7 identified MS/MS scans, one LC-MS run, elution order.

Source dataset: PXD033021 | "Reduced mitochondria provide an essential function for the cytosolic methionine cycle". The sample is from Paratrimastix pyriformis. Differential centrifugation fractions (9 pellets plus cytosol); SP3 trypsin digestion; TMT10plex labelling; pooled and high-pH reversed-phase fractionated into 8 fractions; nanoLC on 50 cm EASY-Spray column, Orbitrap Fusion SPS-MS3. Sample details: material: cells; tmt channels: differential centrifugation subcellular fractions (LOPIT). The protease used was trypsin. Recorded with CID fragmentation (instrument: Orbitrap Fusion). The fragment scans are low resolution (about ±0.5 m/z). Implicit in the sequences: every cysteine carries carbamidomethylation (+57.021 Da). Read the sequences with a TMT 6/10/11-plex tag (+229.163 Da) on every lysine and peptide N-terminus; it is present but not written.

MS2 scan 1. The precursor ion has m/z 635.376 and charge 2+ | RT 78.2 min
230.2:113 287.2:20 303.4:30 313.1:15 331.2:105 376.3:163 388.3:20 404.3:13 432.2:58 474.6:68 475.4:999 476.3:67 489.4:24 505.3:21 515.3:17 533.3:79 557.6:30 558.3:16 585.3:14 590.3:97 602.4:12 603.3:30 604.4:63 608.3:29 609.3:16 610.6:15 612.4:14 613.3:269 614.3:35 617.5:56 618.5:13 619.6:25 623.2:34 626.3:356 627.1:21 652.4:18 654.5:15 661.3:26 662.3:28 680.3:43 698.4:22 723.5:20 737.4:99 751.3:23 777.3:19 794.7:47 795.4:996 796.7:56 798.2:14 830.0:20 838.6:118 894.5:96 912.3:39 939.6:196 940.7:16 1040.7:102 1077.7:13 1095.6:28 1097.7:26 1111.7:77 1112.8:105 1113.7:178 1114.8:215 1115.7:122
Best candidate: TTTFDVK
Confidence: high
Lower-ranked matches: nothing close
Formula: C52[13C]8H98N10[15N]2O17 | Bond coverage: 6 of 6 | From protein: DNA sliding clamp PCNA (PAPYR_8412, A0ABQ8UAP4)
Fragment assignments:
ion	m/z
a1	303.4
b1	331.2
y1	376.3
a2	404.3
b2	432.2
y2	475.4
y2 iso1	476.3
a3	505.3
b3-H2O	515.3
b3	533.3
y3	590.3
p-H2O^2	626.3
b4-H2O	662.3
b4	680.3
y4	737.4
b5	795.4
y5	838.6
b6	894.5
y6	939.6
y6 iso1	940.7

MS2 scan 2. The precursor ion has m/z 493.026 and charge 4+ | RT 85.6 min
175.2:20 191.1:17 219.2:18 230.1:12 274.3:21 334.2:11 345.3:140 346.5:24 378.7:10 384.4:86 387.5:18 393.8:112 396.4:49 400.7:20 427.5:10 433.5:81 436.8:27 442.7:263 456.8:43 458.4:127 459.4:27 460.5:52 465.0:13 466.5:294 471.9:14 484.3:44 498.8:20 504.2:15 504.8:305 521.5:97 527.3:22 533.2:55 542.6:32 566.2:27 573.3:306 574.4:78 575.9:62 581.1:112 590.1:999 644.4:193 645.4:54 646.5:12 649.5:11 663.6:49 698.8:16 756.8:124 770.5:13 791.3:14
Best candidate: ILAQDRDHFADIAVR
Confidence: high
Lower-ranked matches: nothing close
Formula: C84[13C]4H142N25[15N]O25 | Bond coverage: 8 of 14 | From protein: CCT-beta (PAPYR_4665, A0ABQ8UPV6)
Fragment assignments:
ion	m/z
y2	274.3
y3	345.3
b8^3	393.8
y7^2	396.4
b9^3	442.7
y4	458.4
y4 iso1	459.4
b10^3	466.5
b11^3	504.8
b7^2	521.5
b3	527.3
y5	573.3
y5 iso1	574.4
b8-H2O^2	581.1
b8^2	590.1
y6	644.4
y6 iso1	645.4
b9^2	663.6
b11^2	756.8

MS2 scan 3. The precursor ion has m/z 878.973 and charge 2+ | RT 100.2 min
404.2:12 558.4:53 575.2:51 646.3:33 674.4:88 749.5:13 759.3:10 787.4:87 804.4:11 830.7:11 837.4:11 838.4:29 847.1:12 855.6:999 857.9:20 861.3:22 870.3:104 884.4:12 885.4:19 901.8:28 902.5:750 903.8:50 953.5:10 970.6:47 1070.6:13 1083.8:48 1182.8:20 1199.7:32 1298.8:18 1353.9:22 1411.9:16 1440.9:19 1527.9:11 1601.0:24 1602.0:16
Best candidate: SSGNVIDPAEVINGR
Confidence: high
Lower-ranked matches: nothing close
Formula: C71[13C]4H126N21[15N]O26 | Bond coverage: 8 of 14 | From protein: valine--tRNA ligase (PAPYR_5117, A0ABQ8UM49)
Fragment assignments:
ion	m/z
b4	575.2
b5	674.4
b6	787.4
y8-NH3	838.4
y8	855.6
p-H2O^2	870.3
b7	902.5
y9	970.6
y10	1083.8
b10	1199.7
b11	1298.8
y13	1353.9
b12	1411.9

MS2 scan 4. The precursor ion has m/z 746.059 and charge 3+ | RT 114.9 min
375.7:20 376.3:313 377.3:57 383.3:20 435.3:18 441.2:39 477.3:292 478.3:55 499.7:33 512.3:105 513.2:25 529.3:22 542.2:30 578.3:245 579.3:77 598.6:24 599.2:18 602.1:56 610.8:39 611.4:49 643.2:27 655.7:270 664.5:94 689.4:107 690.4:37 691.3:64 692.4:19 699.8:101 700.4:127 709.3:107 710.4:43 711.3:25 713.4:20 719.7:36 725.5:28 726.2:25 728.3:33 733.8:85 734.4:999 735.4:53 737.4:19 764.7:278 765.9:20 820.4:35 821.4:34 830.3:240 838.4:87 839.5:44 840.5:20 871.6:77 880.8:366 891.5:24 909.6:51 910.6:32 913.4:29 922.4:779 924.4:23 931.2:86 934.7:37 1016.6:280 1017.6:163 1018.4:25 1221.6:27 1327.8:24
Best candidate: ADLCPTEPTLAEMTTK
Confidence: high
Lower-ranked matches: nothing close
Formula: C90[13C]8H164N20[15N]2O32S2 | Bond coverage: 9 of 15 | From protein: alkaline phosphatase (PAPYR_6924, A0ABQ8UGM5)
Fragment assignments:
ion	m/z
y1	376.3
y1 iso1	377.3
y2	477.3
y2 iso1	478.3
y7^2 or b3-NH3	512.3
b3	529.3
y3	578.3
y3 iso1	579.3
y9^2	610.8
b10^2	664.5
b4	689.4
b4 iso1	690.4
b11^2	699.8
y4	709.3
y4 iso1	710.4
b12^2	764.7
b13^2	830.3
y5	838.4
y5 iso1	839.5
b14-H2O^2	871.6
b14^2	880.8
y6-H2O	891.5
y6	909.6
y6 iso1	910.6
b15-H2O^2 or b15-NH3^2	922.4
b15^2	931.2
b7	1016.6
b7 iso1	1017.6
b10	1327.8

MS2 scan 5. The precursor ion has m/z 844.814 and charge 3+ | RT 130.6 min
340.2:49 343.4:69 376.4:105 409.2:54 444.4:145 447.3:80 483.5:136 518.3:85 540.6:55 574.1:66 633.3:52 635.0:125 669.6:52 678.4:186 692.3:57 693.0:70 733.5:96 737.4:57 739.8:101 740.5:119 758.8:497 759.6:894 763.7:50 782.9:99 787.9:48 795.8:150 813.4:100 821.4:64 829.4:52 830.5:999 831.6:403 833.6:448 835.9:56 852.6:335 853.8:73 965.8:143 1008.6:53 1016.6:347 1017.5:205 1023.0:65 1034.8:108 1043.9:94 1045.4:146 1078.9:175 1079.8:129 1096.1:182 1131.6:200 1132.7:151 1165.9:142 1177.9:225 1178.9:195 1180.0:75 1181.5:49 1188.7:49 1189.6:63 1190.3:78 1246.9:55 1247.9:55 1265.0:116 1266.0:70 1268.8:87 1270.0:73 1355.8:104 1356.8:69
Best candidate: ITPPVDILVSHDWPTNAAK
Confidence: high
Lower-ranked matches: nothing close
Formula: C111[13C]8H188N26[15N]2O32 | Bond coverage: 14 of 18 | From protein: Lariat debranching enzyme (PAPYR_2422, A0ABQ8UQE0)
Fragment assignments:
ion	m/z
b1	343.4
y1	376.4
b2	444.4
y2	447.3
b7^2	483.5
y3	518.3
y9^2	635.0
y10-H2O^2	669.6
y10^2	678.4
y5	733.5
b5	737.4
b12^2	758.8
y6	830.5
y6 iso1	831.6
b6	852.6
b7	965.8
y7	1016.6
y7 iso1	1017.5
b17-H2O^2	1034.8
b17^2	1043.9
y17^2	1045.4
b8 or b18^2	1078.9
y8	1131.6
y8 iso1	1132.7
b9	1177.9
b9 iso1	1178.9
b10-H2O	1246.9
b10	1265.0
b10 iso1	1266.0
y9	1268.8
y10	1355.8
y10 iso1	1356.8

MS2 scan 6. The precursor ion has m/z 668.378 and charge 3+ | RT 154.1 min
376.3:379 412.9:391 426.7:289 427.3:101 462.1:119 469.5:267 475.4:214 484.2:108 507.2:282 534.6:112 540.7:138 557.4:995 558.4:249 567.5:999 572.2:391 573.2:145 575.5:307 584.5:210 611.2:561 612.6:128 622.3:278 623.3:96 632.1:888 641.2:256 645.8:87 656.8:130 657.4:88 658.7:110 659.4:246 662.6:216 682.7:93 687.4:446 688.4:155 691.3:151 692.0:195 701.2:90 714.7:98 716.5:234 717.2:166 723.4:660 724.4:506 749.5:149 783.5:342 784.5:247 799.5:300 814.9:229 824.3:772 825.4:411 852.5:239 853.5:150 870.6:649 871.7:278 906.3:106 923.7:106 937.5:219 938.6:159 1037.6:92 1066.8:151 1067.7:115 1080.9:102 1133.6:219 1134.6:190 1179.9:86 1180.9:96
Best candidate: IVDILSPVLHDFSYR
Confidence: high
Lower-ranked matches: nothing close
Formula: C91[13C]4H148N21[15N]O25 | Bond coverage: 7 of 14 | From protein: Uncharacterized protein (PAPYR_829, A0ABQ8UW42)
Fragment assignments:
ion	m/z
y6^2	412.9
y7^2	469.5
b7-H2O^2	475.4
b3	557.4
b3 iso1	558.4
y9^2	567.5
y4	572.2
y4 iso1	573.2
y10^2	611.2
p-H2O^3	662.6
y5	687.4
y5 iso1	688.4
b11^2	716.5
b5	783.5
y6	824.3
y6 iso1	825.4
b6-H2O	852.5
b6-H2O iso1	853.5
b6	870.6
b6 iso1	871.7
y7	937.5
y7 iso1	938.6
b8	1066.8
b8 iso1	1067.7
y9	1133.6
y9 iso1	1134.6
b9	1179.9

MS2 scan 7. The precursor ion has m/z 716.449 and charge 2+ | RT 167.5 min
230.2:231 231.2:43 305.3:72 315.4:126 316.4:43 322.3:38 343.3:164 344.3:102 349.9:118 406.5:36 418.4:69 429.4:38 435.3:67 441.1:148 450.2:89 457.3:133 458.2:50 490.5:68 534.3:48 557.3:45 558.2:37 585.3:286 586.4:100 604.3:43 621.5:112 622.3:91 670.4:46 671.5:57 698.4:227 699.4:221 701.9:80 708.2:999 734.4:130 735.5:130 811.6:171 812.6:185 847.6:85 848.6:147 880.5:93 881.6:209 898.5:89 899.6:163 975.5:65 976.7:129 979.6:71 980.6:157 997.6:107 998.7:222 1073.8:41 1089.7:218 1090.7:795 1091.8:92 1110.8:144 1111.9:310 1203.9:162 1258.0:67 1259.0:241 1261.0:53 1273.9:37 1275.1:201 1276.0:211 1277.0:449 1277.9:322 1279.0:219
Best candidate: INQILSVLFR
Confidence: high
Lower-ranked matches: nothing close
Formula: C64[13C]4H115N16[15N]O16 | Bond coverage: 9 of 9 | From protein: NAD-dependent epimerase/dehydratase family protein (PAPYR_2414, A0ABQ8USP5)
Fragment assignments:
ion	m/z
y2-NH3	305.3
a1	315.4
y2	322.3
b1	343.3
y3-NH3	418.4
a2	429.4
y3	435.3
b2	457.3
b2 iso1	458.2
y4	534.3
a3	557.3
b3	585.3
b3 iso1	586.4
y5-NH3	604.3
y5	621.5
a4	670.4
b4	698.4
y6	734.4
b5	811.6
y7	847.6
b6-H2O	880.5
b6-NH3	881.6
b6	898.5
y8	975.5
b7-H2O	979.6
b7-NH3	980.6
b7	997.6
y9	1089.7
b8	1110.8
b9	1258.0